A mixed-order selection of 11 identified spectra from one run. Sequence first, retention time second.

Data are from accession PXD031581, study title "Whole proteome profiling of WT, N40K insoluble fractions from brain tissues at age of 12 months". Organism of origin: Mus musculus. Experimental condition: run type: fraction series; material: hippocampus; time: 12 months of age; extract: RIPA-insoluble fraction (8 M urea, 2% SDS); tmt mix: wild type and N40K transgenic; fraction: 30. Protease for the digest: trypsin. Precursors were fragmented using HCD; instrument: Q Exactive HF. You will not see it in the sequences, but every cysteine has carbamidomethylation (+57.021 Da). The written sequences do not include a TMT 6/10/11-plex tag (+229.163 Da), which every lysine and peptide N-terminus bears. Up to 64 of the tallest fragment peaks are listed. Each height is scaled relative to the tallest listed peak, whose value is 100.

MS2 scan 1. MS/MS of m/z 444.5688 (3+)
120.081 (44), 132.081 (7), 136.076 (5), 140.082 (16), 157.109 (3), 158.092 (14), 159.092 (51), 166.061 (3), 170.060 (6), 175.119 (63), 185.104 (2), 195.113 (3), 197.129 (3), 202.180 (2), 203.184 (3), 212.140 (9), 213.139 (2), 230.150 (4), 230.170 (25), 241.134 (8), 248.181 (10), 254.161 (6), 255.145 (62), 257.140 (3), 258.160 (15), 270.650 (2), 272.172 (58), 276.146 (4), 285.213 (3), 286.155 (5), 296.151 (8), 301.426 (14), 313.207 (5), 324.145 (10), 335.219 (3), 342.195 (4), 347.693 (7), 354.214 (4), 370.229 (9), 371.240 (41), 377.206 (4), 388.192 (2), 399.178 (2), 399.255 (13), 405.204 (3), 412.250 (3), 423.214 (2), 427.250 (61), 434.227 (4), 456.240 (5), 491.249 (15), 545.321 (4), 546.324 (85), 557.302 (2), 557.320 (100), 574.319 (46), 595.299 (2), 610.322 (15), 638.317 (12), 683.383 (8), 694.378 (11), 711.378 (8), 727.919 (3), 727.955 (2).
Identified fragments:
y1 +R 175.119
y2 +P 272.172
y3 +V 371.240
y4 +W 557.320
y5 +H 694.378
y5²⁺ 347.693
b1 +M(ox) 377.206
b2 +G 434.227
b3 +G 491.249
b4 +F 638.317
b5²⁺ +H 388.192
y1-H2O 157.109
y1-NH3 158.092
y2-H2O 254.161
y2-NH3 255.145
y3-NH3 354.214
y4-NH3²⁺ 270.650
b2-CH4SO 370.229
b3-CH4SO 427.250
b4-CH4SO 574.319
b5-CH4SO 711.378
a4 610.322
int. VP 197.129
int. WV-CO 258.160
int. WV 286.155
int. HW-CO 296.151
int. HW 324.145
int. GGFH 399.178
int. HWV 423.214
imm F 120.081
imm W 159.092
whole tag 230.170
Likeliest peptide: M(ox)GGFHWVPR
Confidence in the match: 0.99
tR = 38.8 min

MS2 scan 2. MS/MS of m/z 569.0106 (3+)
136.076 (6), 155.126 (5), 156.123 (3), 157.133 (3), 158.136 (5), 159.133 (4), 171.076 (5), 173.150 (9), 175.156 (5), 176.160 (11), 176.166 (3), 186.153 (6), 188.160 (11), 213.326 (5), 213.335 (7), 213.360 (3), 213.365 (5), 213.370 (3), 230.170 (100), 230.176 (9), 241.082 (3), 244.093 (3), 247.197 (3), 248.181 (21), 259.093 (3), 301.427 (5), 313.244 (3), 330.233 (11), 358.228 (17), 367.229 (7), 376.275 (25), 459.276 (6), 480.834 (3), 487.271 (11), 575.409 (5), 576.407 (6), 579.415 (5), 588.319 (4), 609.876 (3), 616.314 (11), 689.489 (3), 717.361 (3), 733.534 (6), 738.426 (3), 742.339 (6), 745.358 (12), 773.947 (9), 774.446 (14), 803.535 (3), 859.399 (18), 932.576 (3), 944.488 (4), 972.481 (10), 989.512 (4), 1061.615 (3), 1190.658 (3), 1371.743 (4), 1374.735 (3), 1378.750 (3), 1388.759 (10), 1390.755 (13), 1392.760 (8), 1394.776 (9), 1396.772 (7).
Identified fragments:
y1 +K 376.275
y2 +K 733.534
y4²⁺ +NI 480.834
y6²⁺ +EE 609.876
b1 +Q 358.228
b2 +E 487.271
b3 +E 616.314
b4 +E 745.358
b5 +N 859.399
b6 +I 972.481
a1 330.233
a2 459.276
a3 588.319
a4 717.361
a6 944.488
whole tag 230.170
Likeliest peptide: QEEENIKK
Confidence in the match: 0.99
tR = 26.3 min

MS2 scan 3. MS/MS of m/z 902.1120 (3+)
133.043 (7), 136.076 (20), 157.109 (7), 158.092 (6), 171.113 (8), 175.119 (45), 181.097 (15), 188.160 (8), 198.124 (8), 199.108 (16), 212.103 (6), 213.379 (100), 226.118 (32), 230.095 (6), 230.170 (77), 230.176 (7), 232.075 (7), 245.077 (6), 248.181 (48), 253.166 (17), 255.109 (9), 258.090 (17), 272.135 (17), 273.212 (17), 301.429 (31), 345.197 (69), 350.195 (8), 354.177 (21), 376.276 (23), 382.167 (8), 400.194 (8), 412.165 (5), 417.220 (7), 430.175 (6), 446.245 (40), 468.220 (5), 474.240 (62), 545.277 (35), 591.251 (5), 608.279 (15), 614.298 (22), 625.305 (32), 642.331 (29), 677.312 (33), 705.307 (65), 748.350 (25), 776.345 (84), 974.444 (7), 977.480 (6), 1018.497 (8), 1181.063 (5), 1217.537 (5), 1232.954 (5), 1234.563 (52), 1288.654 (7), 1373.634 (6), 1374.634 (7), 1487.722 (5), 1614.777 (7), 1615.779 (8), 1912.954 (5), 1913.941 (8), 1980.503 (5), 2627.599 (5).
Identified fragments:
y1 +R 175.119
y3 +QN 417.220
y5 +PQ 642.331
y8 +ATY 977.480
y10 +PC 1234.563
b1 +D 345.197
b2 +E 474.240
b3 +A 545.277
b4 +C 705.307
b5 +A 776.345
b7 +PT 974.444
y1-H2O 157.109
y1-NH3 158.092
y2-NH3 272.135
y3-NH3 400.194
y5-NH3 625.305
y10-NH3 1217.537
y11-NH3 1373.634
y14-NH3 1614.777
a2 446.245
a4 677.312
a5 748.350
int. PT-CO 171.113
int. PT-H2O 181.097
int. PQ-CO 198.124
int. PT 199.108
int. PQ 226.118
int. PC-CO 230.095
int. AC 232.075
int. PC 258.090
int. PQQ 354.177
int. CAPT 430.175
int. PQQN 468.220
imm C(cam) 133.043
imm Y 136.076
whole tag 230.170
y11-NH3 13C 1374.634
y14-NH3 13C 1615.779
Likeliest peptide: DEACAPTVGALRPCATYPQQNR
Confidence in the match: 0.99
tR = 44.5 min

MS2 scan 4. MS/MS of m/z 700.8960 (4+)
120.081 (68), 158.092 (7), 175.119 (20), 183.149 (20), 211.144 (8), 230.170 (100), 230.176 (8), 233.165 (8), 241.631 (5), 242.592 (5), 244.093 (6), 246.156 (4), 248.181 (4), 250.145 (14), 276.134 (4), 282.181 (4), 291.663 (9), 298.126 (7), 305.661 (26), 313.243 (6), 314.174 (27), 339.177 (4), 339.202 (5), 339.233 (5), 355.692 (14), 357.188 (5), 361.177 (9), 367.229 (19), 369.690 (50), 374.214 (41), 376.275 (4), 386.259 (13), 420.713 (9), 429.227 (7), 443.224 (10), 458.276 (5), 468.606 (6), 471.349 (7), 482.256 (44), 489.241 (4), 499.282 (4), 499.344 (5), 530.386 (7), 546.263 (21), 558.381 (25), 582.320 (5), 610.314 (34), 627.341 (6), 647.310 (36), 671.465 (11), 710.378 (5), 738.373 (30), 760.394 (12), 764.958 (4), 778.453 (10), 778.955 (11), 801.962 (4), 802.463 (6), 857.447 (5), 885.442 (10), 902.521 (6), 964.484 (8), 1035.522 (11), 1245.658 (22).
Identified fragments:
y1 +R 175.119
y2 +A 246.156
y3 +Q 374.214
y4 +D 489.241
y5 +G 546.263
y6 +T 647.310
y7 +I 760.394
y9 +GF 964.484
y10 +A 1035.522
y12 +PI 1245.658
y13²⁺ +K 801.962
b1 +H 367.229
b2 +D 482.256
b2²⁺ 241.631
b3 +Q 610.314
b3²⁺ 305.661
b4 +Q 738.373
b4²⁺ 369.690
b5 +F 885.442
b5²⁺ 443.224
b9²⁺ 778.453
y1-NH3 158.092
y3-NH3 357.188
b4-NH3²⁺ 361.177
a1 339.233
a3 582.320
a4 710.378
a5 857.447
int. PI-CO 183.149
int. PI 211.144
int. DQ 244.093
int. QF 276.134
int. PIA 282.181
int. PIAG 339.202
int. LK 471.349
int. SLK 558.381
int. LSLK 671.465
imm F 120.081
whole tag 230.170
b9²⁺ 13C 778.955
y13²⁺ 13C 802.463
Likeliest peptide: HDQQFLSLKPIAGFITGDQAR
Confidence in the match: 0.99
tR = 91.6 min

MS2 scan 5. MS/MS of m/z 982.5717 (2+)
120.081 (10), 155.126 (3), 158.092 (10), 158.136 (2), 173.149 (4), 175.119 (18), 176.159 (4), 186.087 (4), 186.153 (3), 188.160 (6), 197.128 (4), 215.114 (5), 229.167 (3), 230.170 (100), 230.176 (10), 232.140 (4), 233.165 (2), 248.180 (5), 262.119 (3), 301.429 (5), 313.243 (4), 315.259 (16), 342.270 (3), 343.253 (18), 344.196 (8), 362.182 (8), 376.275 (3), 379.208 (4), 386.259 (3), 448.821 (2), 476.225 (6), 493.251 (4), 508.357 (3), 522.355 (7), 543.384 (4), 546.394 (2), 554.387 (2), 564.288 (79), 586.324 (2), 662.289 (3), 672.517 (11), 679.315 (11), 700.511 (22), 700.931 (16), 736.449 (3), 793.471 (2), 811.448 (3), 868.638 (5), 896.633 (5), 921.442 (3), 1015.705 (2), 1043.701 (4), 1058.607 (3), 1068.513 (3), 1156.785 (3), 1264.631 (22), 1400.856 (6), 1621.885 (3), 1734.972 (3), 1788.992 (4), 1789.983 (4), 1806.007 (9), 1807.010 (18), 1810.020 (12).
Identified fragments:
y1 +R 175.119
y2 +G 232.140
y3 +F 379.208
y4 +N 493.251
y5 +A 564.288
y6 +D 679.315
y8 +IE 921.442
y9 +F 1068.513
y11 +PV 1264.631
y12 +K 1621.885
y12²⁺ 811.448
b1 +I 343.253
b2 +K 700.511
b4 +PV 896.633
b5 +F 1043.701
b6 +I 1156.785
b8 +ED 1400.856
b8²⁺ 700.931
b9²⁺ +A 736.449
b10²⁺ +N 793.471
y1-NH3 158.092
y2-NH3 215.114
y3-NH3 362.182
y4-NH3 476.225
y6-NH3 662.289
a1 315.259
a2 672.517
a4 868.638
a5 1015.705
int. AN 186.087
int. PV 197.128
int. NF 262.119
int. PVF 344.196
int. KPV 554.387
int. PVFIE 586.324
imm F 120.081
whole tag 230.170
Likeliest peptide: IKPVFIEDANFGR
Confidence in the match: 0.99
tR = 84.1 min

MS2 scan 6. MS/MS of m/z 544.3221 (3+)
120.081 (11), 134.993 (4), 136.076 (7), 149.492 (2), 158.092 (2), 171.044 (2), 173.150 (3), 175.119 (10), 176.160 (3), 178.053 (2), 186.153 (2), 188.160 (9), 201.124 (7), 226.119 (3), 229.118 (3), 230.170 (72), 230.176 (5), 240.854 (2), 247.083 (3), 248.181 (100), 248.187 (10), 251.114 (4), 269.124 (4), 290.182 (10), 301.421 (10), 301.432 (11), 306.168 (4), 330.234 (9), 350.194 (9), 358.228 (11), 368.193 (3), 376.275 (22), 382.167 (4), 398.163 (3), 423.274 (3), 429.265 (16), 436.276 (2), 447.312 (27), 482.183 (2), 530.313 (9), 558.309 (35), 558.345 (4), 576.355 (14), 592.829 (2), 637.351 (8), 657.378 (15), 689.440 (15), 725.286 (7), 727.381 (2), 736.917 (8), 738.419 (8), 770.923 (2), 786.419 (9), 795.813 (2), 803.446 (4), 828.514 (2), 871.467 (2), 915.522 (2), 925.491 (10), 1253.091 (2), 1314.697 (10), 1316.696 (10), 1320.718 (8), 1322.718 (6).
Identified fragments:
y1 +K 376.275
y2 +A 447.312
y3 +E 576.355
y4 +L 689.440
y5²⁺ +R 423.274
b1 +Q 358.228
b2 +A 429.265
b3 +E 558.309
b4 +V 657.378
b5 +E 786.419
b8²⁺ +RLE 592.829
y3-H2O 558.345
y5-NH3 828.514
b6-NH3 925.491
a1 330.234
a3 530.313
whole tag 230.170
Likeliest peptide: QAEVERLEAK
Confidence in the match: 0.99
tR = 36.0 min

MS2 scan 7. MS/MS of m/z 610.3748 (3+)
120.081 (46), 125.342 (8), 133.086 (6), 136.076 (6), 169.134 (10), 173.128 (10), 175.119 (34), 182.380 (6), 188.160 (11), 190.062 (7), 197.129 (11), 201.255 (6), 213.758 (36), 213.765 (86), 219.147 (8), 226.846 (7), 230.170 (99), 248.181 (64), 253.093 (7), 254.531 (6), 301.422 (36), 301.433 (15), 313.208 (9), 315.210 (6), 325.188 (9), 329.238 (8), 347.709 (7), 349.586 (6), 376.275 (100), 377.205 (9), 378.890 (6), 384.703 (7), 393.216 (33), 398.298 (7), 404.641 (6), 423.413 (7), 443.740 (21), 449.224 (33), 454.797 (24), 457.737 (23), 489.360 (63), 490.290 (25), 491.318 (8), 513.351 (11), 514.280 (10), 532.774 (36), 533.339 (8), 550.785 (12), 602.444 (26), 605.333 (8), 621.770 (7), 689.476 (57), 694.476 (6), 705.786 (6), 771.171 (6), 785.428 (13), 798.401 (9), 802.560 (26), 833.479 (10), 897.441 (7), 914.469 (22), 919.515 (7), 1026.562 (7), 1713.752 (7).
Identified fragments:
y1 +K 376.275
y2 +L 489.360
y3 +L 602.444
y4 +S 689.476
y5 +I 802.560
b2 +FR 533.339
b4 +HD 785.428
b4²⁺ 393.216
b5 +E 914.469
b5²⁺ 457.737
b6²⁺ +I 514.280
b4-NH3²⁺ 384.703
b5-NH3 897.441
b5-NH3²⁺ 449.224
b8-H2O²⁺ 605.333
imm F 120.081
whole tag 230.170
Likeliest peptide: FRHDEIISLLK
Confidence in the match: 0.99
tR = 79.6 min

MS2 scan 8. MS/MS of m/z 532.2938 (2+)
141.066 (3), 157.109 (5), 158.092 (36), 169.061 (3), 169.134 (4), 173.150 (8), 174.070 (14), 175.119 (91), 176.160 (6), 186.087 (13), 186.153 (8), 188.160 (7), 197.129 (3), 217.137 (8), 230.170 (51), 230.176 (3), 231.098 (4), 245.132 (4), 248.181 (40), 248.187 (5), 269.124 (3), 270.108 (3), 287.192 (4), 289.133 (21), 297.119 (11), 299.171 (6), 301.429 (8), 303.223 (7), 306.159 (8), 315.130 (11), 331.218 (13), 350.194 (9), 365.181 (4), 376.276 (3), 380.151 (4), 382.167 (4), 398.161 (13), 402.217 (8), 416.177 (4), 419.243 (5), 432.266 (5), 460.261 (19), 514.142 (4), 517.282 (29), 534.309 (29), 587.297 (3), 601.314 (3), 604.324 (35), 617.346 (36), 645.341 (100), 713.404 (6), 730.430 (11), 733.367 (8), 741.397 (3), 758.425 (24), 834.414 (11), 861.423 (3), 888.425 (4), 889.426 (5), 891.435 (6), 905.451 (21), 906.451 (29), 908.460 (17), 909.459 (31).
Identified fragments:
y1 +R 175.119
y2 +M 306.159
y3 +L 419.243
y5 +GQ 604.324
y6 +E 733.367
b1 +T 331.218
b2 +E 460.261
b3 +G 517.282
b4 +Q 645.341
b5 +L 758.425
y1-H2O 157.109
y1-NH3 158.092
y2-NH3 289.133
y3-NH3 402.217
y5-NH3 587.297
b5-NH3 741.397
a1 303.223
a2 432.266
a4 617.346
a5 730.430
int. GQ 186.087
int. LM-CO 217.137
int. LM 245.132
int. EGQ-H2O 297.119
int. GQL 299.171
int. EGQ 315.130
whole tag 230.170
Likeliest peptide: TEGQLMR
Confidence in the match: 0.99
tR = 22.5 min

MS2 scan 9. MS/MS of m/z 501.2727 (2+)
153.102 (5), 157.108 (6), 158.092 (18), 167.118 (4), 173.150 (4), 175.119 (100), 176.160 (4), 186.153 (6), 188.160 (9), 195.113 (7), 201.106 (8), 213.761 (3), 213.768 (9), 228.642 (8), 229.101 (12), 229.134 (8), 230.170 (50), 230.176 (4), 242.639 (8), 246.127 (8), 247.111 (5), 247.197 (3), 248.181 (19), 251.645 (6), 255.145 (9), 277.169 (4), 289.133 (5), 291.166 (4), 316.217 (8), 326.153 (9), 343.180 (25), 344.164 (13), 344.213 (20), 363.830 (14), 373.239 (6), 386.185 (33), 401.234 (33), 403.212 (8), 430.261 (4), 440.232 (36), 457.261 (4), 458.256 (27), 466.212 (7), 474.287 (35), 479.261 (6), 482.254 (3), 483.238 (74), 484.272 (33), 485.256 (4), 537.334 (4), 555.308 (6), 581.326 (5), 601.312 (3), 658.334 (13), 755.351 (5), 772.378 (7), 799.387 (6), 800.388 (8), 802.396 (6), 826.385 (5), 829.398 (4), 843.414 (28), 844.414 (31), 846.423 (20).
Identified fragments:
y1 +R 175.119
y3 +PM 403.212
y5 +TP 601.312
y6 +G 658.334
b1 +N 344.213
b2 +G 401.234
y1-H2O 157.108
y1-NH3 158.092
y2-NH3 289.133
y3-NH3 386.185
y4-H2O 482.254
y4-NH3 483.238
b3-H2O 484.272
b3-NH3 485.256
b4-H2O 581.326
a1 316.217
a2 373.239
a3 474.287
int. PP-CO 167.118
int. PP 195.113
int. PM-CO 201.106
int. PM 229.101
int. PPM 326.153
whole tag 230.170
Likeliest peptide: NGTPPMR
Confidence in the match: 0.95
tR = 17.8 min

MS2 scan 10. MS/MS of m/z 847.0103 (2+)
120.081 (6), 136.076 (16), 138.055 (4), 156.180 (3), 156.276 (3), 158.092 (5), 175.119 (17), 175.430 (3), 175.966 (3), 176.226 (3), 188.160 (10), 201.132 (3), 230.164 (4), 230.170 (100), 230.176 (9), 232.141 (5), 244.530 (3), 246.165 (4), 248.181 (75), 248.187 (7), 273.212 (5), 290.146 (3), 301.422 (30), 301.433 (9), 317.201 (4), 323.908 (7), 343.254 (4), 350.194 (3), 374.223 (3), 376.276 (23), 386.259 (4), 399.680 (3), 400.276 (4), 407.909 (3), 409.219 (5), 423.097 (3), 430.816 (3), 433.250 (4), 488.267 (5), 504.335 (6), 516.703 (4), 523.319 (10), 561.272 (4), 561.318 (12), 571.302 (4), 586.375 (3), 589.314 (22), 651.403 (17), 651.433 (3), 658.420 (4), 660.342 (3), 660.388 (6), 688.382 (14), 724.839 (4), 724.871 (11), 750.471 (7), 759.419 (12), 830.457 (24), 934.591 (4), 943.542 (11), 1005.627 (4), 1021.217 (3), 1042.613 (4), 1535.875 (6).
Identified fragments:
y1 +K 376.276
y2 +Q 504.335
y3 +F 651.403
y4 +V 750.471
y6 +AL 934.591
y7 +A 1005.627
b1 +S 317.201
b2 +G 374.223
b3 +N 488.267
b4 +T 589.314
b5 +V 688.382
b6 +A 759.419
b7 +A 830.457
b8 +L 943.542
b9 +V 1042.613
b4-H2O 571.302
a4 561.318
a5 660.388
imm F 120.081
whole tag 230.170
Likeliest peptide: SGNTVAALVFQK
Confidence in the match: 0.99
tR = 84.7 min

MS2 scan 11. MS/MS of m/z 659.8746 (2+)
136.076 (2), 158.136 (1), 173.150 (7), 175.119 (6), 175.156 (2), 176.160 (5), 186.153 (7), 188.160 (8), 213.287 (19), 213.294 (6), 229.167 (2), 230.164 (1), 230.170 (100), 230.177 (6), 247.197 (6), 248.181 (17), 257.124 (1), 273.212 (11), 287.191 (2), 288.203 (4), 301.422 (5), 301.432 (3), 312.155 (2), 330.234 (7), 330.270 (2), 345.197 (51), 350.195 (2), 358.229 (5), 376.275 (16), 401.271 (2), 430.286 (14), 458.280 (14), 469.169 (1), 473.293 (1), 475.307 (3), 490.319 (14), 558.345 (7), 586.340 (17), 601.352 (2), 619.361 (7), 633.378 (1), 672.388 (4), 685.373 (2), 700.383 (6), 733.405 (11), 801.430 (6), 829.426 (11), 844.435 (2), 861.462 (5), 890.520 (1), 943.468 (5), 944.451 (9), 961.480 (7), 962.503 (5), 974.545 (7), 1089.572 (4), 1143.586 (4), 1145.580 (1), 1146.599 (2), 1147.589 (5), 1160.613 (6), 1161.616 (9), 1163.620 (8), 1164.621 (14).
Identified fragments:
y1 +K 376.275
y2 +N 490.319
y3 +E 619.361
y4 +N 733.405
y5 +Q 861.462
y6 +L 974.545
b1 +D 345.197
b2 +L 458.280
b3 +Q 586.340
b4 +N 700.383
b5 +E 829.426
b6 +N 943.468
y2-NH3 473.293
y3-H2O 601.352
y5-NH3 844.435
a2 430.286
a3 558.345
a4 672.388
a5 801.430
whole tag 230.170
Likeliest peptide: DLQNENK
Confidence in the match: 0.99
tR = 21.9 min